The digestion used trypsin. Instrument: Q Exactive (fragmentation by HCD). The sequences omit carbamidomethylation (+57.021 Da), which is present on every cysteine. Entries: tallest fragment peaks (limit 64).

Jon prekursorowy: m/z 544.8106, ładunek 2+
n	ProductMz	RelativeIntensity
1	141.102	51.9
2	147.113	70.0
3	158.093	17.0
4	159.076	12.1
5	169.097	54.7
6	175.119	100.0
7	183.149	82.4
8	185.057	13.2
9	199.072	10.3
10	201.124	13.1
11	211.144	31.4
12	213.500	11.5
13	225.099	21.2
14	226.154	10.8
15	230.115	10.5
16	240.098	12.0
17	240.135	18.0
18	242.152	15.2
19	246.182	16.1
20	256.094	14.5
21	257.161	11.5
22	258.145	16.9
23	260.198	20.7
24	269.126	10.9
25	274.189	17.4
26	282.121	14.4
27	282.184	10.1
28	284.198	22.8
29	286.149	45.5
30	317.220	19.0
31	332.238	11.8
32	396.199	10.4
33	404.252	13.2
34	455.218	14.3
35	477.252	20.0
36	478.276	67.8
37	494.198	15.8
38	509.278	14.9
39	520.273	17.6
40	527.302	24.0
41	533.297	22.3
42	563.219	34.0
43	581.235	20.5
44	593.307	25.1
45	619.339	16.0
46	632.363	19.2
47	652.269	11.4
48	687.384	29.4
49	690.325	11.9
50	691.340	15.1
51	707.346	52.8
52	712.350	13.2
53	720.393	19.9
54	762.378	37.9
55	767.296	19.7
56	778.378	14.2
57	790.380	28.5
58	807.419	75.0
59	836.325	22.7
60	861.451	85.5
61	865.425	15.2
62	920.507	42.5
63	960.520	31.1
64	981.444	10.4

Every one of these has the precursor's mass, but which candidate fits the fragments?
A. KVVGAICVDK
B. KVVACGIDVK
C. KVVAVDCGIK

C.

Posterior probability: 99%
What each peak is: 147.113 -> y1 | 260.198 -> y2 | 317.220 -> y3 | 477.252 -> y4 | 691.340 -> y6 | 762.378 -> y7 | 861.451 -> y8 | 960.520 -> y9 | 211.144 -> b2-NH3